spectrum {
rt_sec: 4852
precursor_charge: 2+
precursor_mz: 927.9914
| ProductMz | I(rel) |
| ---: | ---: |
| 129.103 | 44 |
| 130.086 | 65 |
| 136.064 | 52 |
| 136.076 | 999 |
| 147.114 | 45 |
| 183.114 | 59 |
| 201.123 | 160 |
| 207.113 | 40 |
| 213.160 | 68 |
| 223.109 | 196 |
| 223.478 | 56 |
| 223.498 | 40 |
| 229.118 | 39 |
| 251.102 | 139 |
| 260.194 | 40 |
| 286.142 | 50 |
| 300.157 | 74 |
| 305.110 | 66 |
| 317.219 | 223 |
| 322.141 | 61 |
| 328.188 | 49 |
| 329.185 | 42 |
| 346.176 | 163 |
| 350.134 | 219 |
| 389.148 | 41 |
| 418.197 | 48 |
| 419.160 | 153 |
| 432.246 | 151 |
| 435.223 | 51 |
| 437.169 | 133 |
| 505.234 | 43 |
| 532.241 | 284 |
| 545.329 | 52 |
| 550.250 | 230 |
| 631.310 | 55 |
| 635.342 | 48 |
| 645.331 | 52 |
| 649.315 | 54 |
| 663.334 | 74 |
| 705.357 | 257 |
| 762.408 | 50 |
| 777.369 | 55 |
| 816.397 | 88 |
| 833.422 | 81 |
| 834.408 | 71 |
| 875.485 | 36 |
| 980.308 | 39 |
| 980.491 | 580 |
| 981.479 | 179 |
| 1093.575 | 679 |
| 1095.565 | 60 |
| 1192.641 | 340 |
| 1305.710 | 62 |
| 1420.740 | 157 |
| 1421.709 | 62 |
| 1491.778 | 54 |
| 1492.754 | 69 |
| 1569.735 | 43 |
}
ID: LSYADLVLFQC[Carbamidomethyl]LDGLK, 0.99
Mods: carbamidomethylation on C11
Precursor mass error: +4.6 ppm
Explained intensity: 83%
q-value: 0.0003
Protein's organism: Sordaria macrospora
Neutral mass: 1853.968 Da
What each peak is:
y1: 147.114
y2: 260.194
y3: 317.219
y4: 432.246
y5: 545.329
y6: 705.357
y7: 833.422
y8: 980.491
y9: 1093.575
y10: 1192.641
y11: 1305.710
y12: 1420.740
y13: 1491.778
b2: 201.123
b4: 435.223
b5: 550.250
b6: 663.334
b7: 762.408
b8: 875.485
y1-H2O: 129.103
y1-NH3: 130.086
y7-NH3: 816.397
b2-H2O: 183.114
b3-H2O: 346.176
b5-H2O: 532.241
b6-H2O: 645.331
a6: 635.342
int(LV): 213.160
int(SY-CO): 223.109
int(DL): 229.118
int(SY): 251.102
int(LDG): 286.142
int(ADL): 300.157
int(SYA): 322.141
int(DLV): 328.188
int(YAD): 350.134
int(C[Carbamidomethyl]LD): 389.148
int(SYAD): 437.169
imm. Y: 136.076

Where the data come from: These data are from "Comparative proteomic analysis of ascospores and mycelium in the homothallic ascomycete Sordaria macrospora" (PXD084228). Organism: Sordaria macrospora. Conditions of this sample: genotype: wild type; medium: SWG medium. Digest: trypsin. Acquisition: HCD on Q Exactive HF.